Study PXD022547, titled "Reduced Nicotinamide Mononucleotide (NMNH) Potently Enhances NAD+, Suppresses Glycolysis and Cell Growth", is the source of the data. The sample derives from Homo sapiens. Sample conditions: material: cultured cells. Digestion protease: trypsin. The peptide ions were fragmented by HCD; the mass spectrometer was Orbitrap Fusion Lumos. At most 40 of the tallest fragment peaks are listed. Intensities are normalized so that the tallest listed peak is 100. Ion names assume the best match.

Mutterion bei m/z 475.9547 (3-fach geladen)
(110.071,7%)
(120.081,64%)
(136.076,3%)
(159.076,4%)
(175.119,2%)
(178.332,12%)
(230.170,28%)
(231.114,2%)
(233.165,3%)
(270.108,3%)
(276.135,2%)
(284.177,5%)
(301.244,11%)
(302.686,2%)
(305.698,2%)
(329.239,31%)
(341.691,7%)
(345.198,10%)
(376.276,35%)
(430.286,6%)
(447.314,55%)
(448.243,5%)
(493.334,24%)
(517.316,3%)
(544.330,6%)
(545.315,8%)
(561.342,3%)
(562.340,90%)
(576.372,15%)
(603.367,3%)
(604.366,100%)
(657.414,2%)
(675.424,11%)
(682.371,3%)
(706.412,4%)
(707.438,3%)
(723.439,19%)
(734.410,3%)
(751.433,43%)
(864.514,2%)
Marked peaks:
mz,ion
376.276,y1 +K[TMT6plex]
447.314,y2 +A
562.340,y3 +N[Deamidated]
675.424,y4 +L
329.239,b1 +[TMT6plex]-V
604.366,b3 +FQ
751.433,b4 +F
864.514,b5 +L
430.286,y2-NH3
544.330,y3-H2O
545.315,y3-NH3
657.414,y4-H2O
734.410,b4-NH3
301.244,a1
576.372,a3
723.439,a4
276.135,internal FQ
120.081,F immonium
230.170,tag ion
ID: [TMT6plex]-VFQFLN[Deamidated]AK[TMT6plex] - 99%
Modified residues: a TMT 6/10/11-plex tag on the N-terminus, deamidation on N6 and a TMT 6/10/11-plex tag on K8
Formula: C63[13C]8H110N12[15N]2O16
Calculated mass: 1424.8433 Da
Error: -0.7 ppm
Cleavages seen: 6 of 7
Protein: Large ribosomal subunit protein eL24 (RPL24, P83731)
Species: Homo sapiens